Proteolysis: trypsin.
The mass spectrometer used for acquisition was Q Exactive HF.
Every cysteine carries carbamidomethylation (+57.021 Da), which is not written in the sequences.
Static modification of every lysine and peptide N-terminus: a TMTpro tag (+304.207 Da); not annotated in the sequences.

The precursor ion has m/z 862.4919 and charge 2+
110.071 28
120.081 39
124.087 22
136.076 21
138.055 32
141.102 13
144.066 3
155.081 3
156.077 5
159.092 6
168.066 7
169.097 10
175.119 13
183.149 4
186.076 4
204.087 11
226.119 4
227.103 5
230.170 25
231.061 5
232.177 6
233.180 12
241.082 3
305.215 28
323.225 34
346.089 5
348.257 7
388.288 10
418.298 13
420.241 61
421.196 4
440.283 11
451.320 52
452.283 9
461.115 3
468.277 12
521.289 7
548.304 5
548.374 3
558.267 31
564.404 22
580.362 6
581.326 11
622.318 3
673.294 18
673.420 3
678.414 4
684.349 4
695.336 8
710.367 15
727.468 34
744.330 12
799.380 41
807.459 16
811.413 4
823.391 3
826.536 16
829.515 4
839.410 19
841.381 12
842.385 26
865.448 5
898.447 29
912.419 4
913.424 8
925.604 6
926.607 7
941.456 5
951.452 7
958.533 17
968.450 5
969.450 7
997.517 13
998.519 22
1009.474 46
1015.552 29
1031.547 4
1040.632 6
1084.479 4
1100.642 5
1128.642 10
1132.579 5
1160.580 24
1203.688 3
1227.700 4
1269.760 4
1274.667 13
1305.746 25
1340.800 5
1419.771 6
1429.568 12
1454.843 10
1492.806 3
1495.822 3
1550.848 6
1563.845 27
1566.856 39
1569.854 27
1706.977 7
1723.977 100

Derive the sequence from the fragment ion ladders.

The 2+ precursor ion, m/z 862.4919, has neutral mass 1722.969 Da.

Series: y; read from: C-terminus; start: water plus a proton (19.018):
y1 451.320: +432.302 = K(+304.21)
y2 564.404: +113.084 = L/I
y3 727.468: +163.064 = Y
y4 826.536: +99.068 = V
y5 925.604: +99.068 = V
y6 1040.632: +115.028 = D
y7 1203.688: +163.056 = Y
Step from the last y ion to MH+: 520.29 = a mass that would fit D + T, or E + S, after taking off the terminal +304.21

Stepping through the b ions from the N-terminus, beginning from a proton (1.007):
b1 420.241: +419.234 = a mass that would fit D, after taking off the terminal +304.21
b2 521.289: +101.048 = T
b3 684.349: +163.060 = Y
b4 799.380: +115.031 = D
b5 898.447: +99.067 = V
b6 997.517: +99.070 = V
b7 1160.580: +163.063 = Y
From: last b ion; to: whole peptide (MH+ - H2O); difference: 545.39 = a mass that would fit K(+304.21) + L/I

Reading, N- to C-terminus: [419.234 Da]TYDVVYLK (unresolved stretches are given as masses). Each L may be isoleucine.

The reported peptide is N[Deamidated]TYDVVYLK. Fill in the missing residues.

419.234 = [TMTpro]-N[Deamidated] (calculated 419.234)
The peptide's calculated mass is 1722.969 Da.

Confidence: confident
Annotation:
- imm Y, 136.076
- cleaved tag, 305.215
- b1, 420.241
- y1, 451.320
- b2, 521.289
- y2, 564.404
- b3, 684.349
- y3, 727.468
- b4, 799.380
- y4, 826.536
- b5, 898.447
- y5, 925.604
- y5 isotope, 926.607
- b6, 997.517
- y6, 1040.632
- a7, 1132.579
- b7, 1160.580
- y7, 1203.688
- precursor, 1723.977